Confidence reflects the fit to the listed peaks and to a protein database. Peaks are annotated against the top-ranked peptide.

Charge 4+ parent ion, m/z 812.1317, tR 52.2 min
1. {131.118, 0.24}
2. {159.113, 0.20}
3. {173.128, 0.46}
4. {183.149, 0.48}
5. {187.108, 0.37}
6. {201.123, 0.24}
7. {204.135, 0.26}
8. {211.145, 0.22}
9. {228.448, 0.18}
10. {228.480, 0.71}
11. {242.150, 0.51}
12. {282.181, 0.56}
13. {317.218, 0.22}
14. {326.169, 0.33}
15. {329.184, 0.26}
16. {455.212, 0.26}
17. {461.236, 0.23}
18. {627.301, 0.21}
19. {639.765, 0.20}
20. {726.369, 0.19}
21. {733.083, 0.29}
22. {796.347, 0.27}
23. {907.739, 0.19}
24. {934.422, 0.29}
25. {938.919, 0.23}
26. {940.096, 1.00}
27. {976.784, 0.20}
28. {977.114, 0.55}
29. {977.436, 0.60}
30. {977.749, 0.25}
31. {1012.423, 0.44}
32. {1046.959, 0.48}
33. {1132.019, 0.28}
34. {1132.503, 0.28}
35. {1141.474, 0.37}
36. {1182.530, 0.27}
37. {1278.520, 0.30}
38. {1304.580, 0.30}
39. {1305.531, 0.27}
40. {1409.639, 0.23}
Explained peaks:
204.135 → y2 +GK
461.236 → y4 +QE
796.347 → y7 +YGD
1012.423 → y9 +SE
1141.474 → y10 +E
1278.520 → y11 +H
639.765 → y11^2+
938.919 → y16^2+
1046.959 → y18^2+ +TD
1132.019 → y20^2+ +AV
1182.530 → y21^2+ +T
1304.580 → y23^2+ +DE
907.739 → y24^3+ +L
1409.639 → y25^2+ +P
940.096 → y25^3+
187.108 → b2 +VS
282.181 → b3-H2O
159.113 → a2
173.128 → internal SI-CO
183.149 → internal PL-CO
201.123 → internal SI
211.145 → internal PL
242.150 → internal IQ
326.169 → internal PLD
329.184 → internal SIQ
455.212 → internal PLDE
627.301 → internal PLDETA
Top hit: VSIQPLDETAVTDKENNLHESEYGDQEGK
Match confidence: 99%
Chemical formula: C136H213N37O55
Precursor error: -0.9 ppm
Explained intensity: 68%
Protein: Exonuclease 1 (EXO1, Q9UQ84)

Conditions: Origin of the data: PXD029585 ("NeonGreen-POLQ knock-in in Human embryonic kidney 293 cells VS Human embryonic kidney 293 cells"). The sample was sourced from Homo sapiens. Sample details: strain: HEK-293T; material: nuclear extract; extract: mNeonGreen-Trap immunoprecipitation. Proteins were proteolysed with trypsin. The instrument was Orbitrap Exploris 480, and the fragmentation method was HCD.